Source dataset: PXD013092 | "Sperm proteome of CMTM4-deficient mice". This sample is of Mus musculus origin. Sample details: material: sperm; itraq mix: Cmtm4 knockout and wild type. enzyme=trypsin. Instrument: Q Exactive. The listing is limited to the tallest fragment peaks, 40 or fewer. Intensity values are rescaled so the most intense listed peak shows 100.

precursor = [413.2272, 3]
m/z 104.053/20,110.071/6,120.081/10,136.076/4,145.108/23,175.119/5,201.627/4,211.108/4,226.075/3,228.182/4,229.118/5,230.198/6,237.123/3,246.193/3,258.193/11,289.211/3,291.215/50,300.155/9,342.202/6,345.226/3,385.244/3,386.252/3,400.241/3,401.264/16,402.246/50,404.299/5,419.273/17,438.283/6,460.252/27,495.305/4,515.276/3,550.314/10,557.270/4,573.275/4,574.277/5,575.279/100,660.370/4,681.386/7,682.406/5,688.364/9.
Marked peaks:
- 291.215: y1
- 419.273: y2
- 550.314: y3
- 258.193: b1
- 345.226: b2
- 460.252: b3
- 575.279: b4
- 688.364: b5
- 401.264: y2-H2O
- 402.246: y2-NH3
- 201.627: y2-NH3^2
- 557.270: b4-H2O
- 230.198: a1
- 660.370: a5
- 229.118: internal DL
- 104.053: imm. M
- 145.108: tag ion
First choice: (+144.10)-ISDDLMQK(+144.10) (99%)
Chemical formula: C47[13C]6H92N12[15N]2O17S; Monoisotopic mass: 1236.6628 Da; Error: -2.4 ppm; Share of listed intensity explained: 77%; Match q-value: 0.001; Protein's organism: Mus musculus; Observed mass: 1236.660 Da